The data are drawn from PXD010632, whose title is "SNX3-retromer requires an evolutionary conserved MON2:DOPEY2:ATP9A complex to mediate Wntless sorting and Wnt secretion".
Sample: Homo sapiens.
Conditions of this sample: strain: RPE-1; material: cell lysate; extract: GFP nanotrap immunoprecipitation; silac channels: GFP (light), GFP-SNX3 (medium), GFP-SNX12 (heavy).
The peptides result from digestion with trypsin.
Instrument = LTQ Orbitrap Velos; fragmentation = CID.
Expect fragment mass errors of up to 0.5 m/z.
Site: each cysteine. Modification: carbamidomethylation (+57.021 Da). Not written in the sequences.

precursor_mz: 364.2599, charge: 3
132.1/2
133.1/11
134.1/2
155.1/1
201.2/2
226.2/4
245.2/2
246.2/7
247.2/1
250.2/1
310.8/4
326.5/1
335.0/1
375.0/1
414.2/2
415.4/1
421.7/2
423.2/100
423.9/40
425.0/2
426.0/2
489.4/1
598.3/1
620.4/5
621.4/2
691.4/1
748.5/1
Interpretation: LK[+4.0251]PGAPLR[+6.0201]PK[+4.0251] (0.99)
Mods: a SILAC label on K2, a heavy SILAC label on R8 and a SILAC label on K10
Calculated monoisotopic mass: 1089.7569 Da
Precursor error: +0.8 ppm
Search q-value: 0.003
Protein: Filamin-A (FLNA, P21333)
Protein positions: 269-278
Protein's organism: Homo sapiens
Order not fixed by the main ion series: L1-K2, P3-A5, P6-K10
Fragment matches:
y8++	423.2
y1-H2O	133.1
b2	246.2
y5	620.4
y5++	310.8
y5 iso1	621.4